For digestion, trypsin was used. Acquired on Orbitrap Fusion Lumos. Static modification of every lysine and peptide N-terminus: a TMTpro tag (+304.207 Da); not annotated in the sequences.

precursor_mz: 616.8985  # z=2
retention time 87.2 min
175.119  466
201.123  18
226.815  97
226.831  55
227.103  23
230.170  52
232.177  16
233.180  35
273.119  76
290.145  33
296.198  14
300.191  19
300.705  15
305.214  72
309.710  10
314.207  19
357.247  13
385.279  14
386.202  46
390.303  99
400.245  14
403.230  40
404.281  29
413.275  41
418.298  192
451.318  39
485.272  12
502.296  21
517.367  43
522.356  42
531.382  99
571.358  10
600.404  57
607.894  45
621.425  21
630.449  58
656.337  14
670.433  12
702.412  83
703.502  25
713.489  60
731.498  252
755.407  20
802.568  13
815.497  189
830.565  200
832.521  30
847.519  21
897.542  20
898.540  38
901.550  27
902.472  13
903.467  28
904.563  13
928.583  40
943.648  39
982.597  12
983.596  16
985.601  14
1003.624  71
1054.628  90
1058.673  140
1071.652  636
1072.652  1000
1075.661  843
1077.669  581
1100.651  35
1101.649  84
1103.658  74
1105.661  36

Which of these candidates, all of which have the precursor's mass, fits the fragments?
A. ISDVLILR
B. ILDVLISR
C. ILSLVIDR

Chosen: C (ILSLVIDR). Match counts for b and y ions: 5 for A, 6 for B and 12 for C.

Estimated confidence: confident, 99%
Peak annotations:
| m/z | ion |
|---|---|
| 175.119 | y1 |
| 273.119 | y2-NH3 |
| 290.145 | y2 |
| 296.198 | internal LSL-H2O |
| 300.191 | internal SLV |
| 305.214 | whole tag |
| 314.207 | internal LSL |
| 386.202 | y3-NH3 |
| 390.303 | a1 |
| 403.230 | y3 |
| 413.275 | internal LSLV |
| 418.298 | b1 |
| 485.272 | y4-NH3 |
| 502.296 | y4 |
| 531.382 | b2 |
| 600.404 | b3-H2O |
| 607.894 | prec-H2O++ |
| 702.412 | y6 |
| 703.502 | a4 |
| 713.489 | b4-H2O |
| 731.498 | b4 |
| 802.568 | a5 |
| 815.497 | y7 |
| 830.565 | b5 |
| 943.648 | b6 |
| 1058.673 | b7 |